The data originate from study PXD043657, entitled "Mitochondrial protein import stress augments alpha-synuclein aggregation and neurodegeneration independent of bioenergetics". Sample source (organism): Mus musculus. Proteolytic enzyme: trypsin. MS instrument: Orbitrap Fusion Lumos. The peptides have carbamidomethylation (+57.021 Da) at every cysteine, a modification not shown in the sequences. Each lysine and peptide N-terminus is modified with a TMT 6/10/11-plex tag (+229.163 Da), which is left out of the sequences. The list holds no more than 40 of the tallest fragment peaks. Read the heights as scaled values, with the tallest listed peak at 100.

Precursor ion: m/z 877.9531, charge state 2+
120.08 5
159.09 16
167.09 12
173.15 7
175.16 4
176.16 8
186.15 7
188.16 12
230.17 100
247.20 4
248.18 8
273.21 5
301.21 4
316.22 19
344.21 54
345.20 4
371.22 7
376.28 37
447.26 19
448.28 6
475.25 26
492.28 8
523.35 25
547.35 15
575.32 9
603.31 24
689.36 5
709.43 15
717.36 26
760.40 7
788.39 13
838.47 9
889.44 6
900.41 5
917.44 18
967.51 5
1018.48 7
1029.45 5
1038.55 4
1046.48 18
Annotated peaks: y1+ +K (376.28) | y2+ +F (523.35) | y3+ +W (709.43) | y4+ +E (838.47) | y5+ +E (967.51) | y6+ +A (1038.55) | b1+ +N (344.21) | b2+ +M (475.25) | b3+ +Q (603.31) | b4+ +N (717.36) | b5+ +A (788.39) | b6+ +E (917.44) | b7+ +E (1046.48) | b6-NH3+ (900.41) | b7-NH3+ (1029.45) | a1+ (316.22) | a2+ (447.26) | a3+ (575.32) | a4+ (689.36) | a5+ (760.40) | a6+ (889.44) | a7+ (1018.48) | imm F (120.08) | imm W (159.09) | intact tag (230.17)
Peptide call: NMQNAEEWFK [near certain, 99%]
Precursor mass error: +3.0 ppm
Bonds covered: 9 of 9
From protein: Neurofilament light polypeptide (Nefl, P08551)
Location: 273-282
Organism: Mus musculus
Stretches of unproven order: none